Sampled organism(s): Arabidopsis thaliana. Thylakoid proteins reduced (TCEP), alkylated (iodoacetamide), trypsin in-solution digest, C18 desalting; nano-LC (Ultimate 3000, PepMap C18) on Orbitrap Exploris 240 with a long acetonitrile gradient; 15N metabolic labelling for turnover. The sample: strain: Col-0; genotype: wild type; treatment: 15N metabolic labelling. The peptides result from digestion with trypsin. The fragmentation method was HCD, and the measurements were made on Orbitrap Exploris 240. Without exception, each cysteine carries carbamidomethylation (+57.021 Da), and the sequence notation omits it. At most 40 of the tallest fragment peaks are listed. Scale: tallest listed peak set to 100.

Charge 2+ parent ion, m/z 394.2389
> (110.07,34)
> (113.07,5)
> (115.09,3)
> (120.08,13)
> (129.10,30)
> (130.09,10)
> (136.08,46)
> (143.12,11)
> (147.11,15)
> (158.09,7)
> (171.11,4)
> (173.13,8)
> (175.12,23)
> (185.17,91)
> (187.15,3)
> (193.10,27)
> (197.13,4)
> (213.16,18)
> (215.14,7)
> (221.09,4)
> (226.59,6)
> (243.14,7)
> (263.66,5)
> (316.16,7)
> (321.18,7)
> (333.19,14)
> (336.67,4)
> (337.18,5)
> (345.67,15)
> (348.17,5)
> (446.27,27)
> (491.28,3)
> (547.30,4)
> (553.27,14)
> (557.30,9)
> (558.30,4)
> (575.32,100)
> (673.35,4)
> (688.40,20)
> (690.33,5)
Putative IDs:
- VIEISAR (prob. 0.99)
Modifications: none | Chemical formula: C34H62N10O11 | Precursor error: +4.2 ppm | Explained intensity: 53% | Residues whose order the peaks leave open: S5-A6
Annotated peaks:
  158.09 y1-NH3
  175.12 y1
  185.17 a2
  213.16 b2
  215.14 int(IE-CO)
  243.14 int(IE)
  316.16 y3-NH3
  333.19 y3
  446.27 y4
  557.30 y5-H2O
  575.32 y5
  688.40 y6